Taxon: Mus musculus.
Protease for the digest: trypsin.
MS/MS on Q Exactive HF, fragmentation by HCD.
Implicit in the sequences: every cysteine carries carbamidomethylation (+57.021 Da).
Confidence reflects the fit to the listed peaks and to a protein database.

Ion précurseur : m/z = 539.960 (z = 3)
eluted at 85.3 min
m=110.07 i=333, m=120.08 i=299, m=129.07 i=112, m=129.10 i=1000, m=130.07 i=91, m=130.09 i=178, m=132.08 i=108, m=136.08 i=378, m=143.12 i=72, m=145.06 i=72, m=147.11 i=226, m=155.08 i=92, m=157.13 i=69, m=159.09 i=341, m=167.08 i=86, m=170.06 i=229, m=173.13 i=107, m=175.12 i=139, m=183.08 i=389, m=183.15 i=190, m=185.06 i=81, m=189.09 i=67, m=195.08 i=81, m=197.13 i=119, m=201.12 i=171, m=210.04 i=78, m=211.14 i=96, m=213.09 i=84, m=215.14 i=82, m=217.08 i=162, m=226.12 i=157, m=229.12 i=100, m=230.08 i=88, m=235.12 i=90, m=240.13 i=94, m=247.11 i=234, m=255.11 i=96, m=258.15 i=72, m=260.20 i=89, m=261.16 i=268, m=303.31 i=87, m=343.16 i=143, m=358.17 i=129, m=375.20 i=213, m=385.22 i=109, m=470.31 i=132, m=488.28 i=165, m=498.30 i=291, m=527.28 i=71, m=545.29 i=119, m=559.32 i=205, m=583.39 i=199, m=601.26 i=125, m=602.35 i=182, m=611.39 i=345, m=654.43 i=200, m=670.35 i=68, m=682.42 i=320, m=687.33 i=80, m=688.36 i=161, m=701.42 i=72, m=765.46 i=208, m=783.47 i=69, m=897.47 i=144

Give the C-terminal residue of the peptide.
It is lysine (K).

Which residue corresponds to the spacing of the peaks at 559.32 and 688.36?
Gap of 129.04 observed, consistent with residue mass 129.04 for glutamate (E).

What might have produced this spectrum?
DRLLLATM[Oxidation]EALNGGK
Match confidence: 99%
Next best: none

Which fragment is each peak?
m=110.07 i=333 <n/a>, m=120.08 i=299 <n/a>, m=129.07 i=112 <n/a>, m=129.10 i=1000 <y1-H2O>, m=130.07 i=91 <n/a>, m=130.09 i=178 <y1-NH3>, m=132.08 i=108 <n/a>, m=136.08 i=378 <n/a>, m=143.12 i=72 <n/a>, m=145.06 i=72 <n/a>, m=147.11 i=226 <y1>, m=155.08 i=92 <n/a>, m=157.13 i=69 <n/a>, m=159.09 i=341 <n/a>, m=167.08 i=86 <n/a>, m=170.06 i=229 <n/a>, m=173.13 i=107 <n/a>, m=175.12 i=139 <n/a>, m=183.08 i=389 <n/a>, m=183.15 i=190 <n/a>, m=185.06 i=81 <n/a>, m=189.09 i=67 <n/a>, m=195.08 i=81 <n/a>, m=197.13 i=119 <n/a>, m=201.12 i=171 <n/a>, m=210.04 i=78 <n/a>, m=211.14 i=96 <n/a>, m=213.09 i=84 <n/a>, m=215.14 i=82 <n/a>, m=217.08 i=162 <n/a>, m=226.12 i=157 <n/a>, m=229.12 i=100 <n/a>, m=230.08 i=88 <n/a>, m=235.12 i=90 <n/a>, m=240.13 i=94 <n/a>, m=247.11 i=234 <n/a>, m=255.11 i=96 <b2-NH3>, m=258.15 i=72 <n/a>, m=260.20 i=89 <n/a>, m=261.16 i=268 <y3>, m=303.31 i=87 <n/a>, m=343.16 i=143 <n/a>, m=358.17 i=129 <y4-NH3>, m=375.20 i=213 <y4>, m=385.22 i=109 <b3>, m=470.31 i=132 <a4>, m=488.28 i=165 <y5>, m=498.30 i=291 <b4>, m=527.28 i=71 <n/a>, m=545.29 i=119 <n/a>, m=559.32 i=205 <y6>, m=583.39 i=199 <a5>, m=601.26 i=125 <n/a>, m=602.35 i=182 <n/a>, m=611.39 i=345 <b5>, m=654.43 i=200 <a6>, m=670.35 i=68 <y7-H2O>, m=682.42 i=320 <b6>, m=687.33 i=80 <n/a>, m=688.36 i=161 <y7>, m=701.42 i=72 <n/a>, m=765.46 i=208 <b7-H2O>, m=783.47 i=69 <b7>, m=897.47 i=144 <n/a>